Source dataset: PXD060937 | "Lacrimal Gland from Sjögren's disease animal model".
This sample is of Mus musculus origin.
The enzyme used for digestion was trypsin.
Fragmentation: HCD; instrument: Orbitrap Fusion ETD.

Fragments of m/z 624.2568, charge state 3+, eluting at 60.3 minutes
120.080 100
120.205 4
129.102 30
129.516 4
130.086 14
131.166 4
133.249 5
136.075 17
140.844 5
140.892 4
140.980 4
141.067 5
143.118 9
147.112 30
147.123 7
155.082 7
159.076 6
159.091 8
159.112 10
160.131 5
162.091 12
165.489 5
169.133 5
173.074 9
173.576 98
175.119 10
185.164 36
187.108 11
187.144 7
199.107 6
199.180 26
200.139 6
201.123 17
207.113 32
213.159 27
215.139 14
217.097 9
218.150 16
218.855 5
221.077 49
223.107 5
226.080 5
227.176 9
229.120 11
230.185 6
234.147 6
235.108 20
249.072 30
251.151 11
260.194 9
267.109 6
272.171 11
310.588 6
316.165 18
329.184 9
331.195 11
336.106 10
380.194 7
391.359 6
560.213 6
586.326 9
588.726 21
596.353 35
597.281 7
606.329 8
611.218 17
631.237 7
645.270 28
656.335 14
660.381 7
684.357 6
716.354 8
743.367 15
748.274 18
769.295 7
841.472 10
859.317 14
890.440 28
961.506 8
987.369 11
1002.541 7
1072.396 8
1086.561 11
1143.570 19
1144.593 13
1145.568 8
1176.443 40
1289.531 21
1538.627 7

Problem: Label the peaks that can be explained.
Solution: Imm-F at 120.080, y1-H2O at 129.102, y1-NH3 at 130.086, y1 at 147.112, y2-H2O at 200.139, y2-NH3 at 201.123, a2 at 207.113, b2-H2O at 217.097, y2 at 218.150, b2 at 235.108, b3-H2O at 316.165, y3-H2O at 329.184, int(SVC[Methylthio]) at 336.106, y9^2 at 560.213, y10^2 at 588.726, y5 at 611.218, y11^2 at 645.270, y6 at 748.274, y13^2 at 769.295, y7-NH3 at 859.317, y8-NH3 at 987.369, y10 at 1176.443, y11 at 1289.531

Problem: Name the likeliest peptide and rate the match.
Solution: FSVC[Methylthio]VLGDQQHC[Methylthio]DEAK - 0.99